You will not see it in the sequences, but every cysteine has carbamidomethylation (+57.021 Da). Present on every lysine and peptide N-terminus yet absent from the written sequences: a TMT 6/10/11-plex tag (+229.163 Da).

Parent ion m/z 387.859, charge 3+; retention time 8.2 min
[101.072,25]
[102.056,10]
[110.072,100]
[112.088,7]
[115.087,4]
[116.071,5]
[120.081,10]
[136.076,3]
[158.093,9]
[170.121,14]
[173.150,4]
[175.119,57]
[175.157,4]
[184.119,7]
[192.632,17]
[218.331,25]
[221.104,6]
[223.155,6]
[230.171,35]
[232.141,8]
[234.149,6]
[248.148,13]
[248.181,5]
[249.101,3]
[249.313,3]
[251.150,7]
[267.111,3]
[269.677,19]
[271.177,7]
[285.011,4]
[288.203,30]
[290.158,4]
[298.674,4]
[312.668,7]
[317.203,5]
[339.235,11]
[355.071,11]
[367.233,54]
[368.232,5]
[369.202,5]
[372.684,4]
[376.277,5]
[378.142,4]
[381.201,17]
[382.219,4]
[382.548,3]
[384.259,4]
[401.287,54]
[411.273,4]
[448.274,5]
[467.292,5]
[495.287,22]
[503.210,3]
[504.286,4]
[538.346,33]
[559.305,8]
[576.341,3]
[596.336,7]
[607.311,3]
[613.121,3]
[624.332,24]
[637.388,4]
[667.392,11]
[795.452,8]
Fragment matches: 175.119 = y1, 367.233 = b1, 184.119 = b1²⁺, 495.287 = b2, 248.148 = b2²⁺, 624.332 = b3, 312.668 = b3²⁺, 158.093 = y1-NH3, 607.311 = b3-NH3, 339.235 = a1, 467.292 = a2, 596.336 = a3, 101.072 = imm(Q), 102.056 = imm(E), 110.072 = imm(H), 112.088 = imm(R-NH3), 230.171 = whole tag
Possible peptides:
1) HQEM[+15.9949]ESR - 50%
Likely also present: HQEHILR (3+), giving 288.203 = y2, 401.287 = y3, 538.346 = y4, 667.392 = y5, 795.452 = y6

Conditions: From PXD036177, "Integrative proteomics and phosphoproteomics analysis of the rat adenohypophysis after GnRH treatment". Biological source: Rattus norvegicus. The sample: material: adenohypophysis; multiplexed conditions: negative control and GnRH (gonadorelin) treated. Digestion: trypsin. Tandem mass spectra were obtained on Q Exactive HF by means of HCD fragmentation.